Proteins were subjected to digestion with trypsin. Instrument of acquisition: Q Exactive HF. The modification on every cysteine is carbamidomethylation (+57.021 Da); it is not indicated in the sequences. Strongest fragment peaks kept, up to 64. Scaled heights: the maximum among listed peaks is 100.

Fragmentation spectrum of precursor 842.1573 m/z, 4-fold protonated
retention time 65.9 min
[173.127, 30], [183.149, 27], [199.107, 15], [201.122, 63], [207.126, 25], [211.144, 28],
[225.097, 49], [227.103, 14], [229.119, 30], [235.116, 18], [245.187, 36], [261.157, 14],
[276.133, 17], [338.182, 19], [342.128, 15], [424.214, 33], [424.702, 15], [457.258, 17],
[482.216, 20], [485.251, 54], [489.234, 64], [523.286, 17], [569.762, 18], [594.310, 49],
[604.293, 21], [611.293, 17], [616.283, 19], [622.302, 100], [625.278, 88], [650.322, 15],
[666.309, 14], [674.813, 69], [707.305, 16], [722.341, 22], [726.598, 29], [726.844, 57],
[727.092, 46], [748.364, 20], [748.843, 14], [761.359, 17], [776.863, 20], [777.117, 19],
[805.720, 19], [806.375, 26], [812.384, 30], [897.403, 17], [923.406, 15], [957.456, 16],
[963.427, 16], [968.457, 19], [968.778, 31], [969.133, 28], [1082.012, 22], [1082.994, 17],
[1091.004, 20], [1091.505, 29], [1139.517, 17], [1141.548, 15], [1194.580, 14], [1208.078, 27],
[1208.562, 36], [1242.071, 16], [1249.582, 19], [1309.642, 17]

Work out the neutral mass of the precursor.
Applying (m/z − 1.00728) × 4 yields 3364.600 Da.

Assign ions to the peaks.
245.187 y2 +LL, 225.097 b2 +HS, 338.182 b3 +L, 485.251 b4 +F, 622.302 b5 +H, 424.702 b7^2+ +PE, 963.427 b8 +D, 482.216 b8^2+, 1249.582 b11 +TGQ, 625.278 b11^2+, 674.813 b12^2+ +V, 748.364 b13^2+ +F, 812.384 b14^2+ +Q, 1091.004 b19^2+, 1139.517 b20^2+ +P, 1208.078 b21^2+ +H, 805.720 b21^3+, 968.457 b25^3+, 604.293 b5-H2O, 616.283 b11-H2O^2+, 666.309 b12-NH3^2+, 1082.012 b19-H2O^2+, 457.258 a4, 594.310 a5, 173.127 SL-CO internal, 183.149 PL-CO internal, 199.107 PE-CO internal, 201.122 SL internal, 211.144 PL internal, 227.103 PE internal, 261.157 LF internal, 276.133 FQ internal, 342.128 PED internal, 489.234 PLYD internal, 707.305 PLYDMS internal, 1091.505 b19^2+ M+1

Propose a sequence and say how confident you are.
HSLFHPEDTGQVFQVSHSFPHPLYDMSLL - high

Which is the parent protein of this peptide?
Prostate-specific antigen (KLK3, P07288), residues 78 to 106.

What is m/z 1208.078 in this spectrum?
The peak at m/z 1208.078 is b21^2+: the first 21 residues (HSLFHPEDTGQVFQVSHSFPH), charge 2+.

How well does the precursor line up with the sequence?
Error in ppm: +0.8 (calculated m/z 842.1567).

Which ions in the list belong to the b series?
b2, b3, b4, b5, b7, b8, b11, b12, b13, b14, b19, b20, b21 and b25.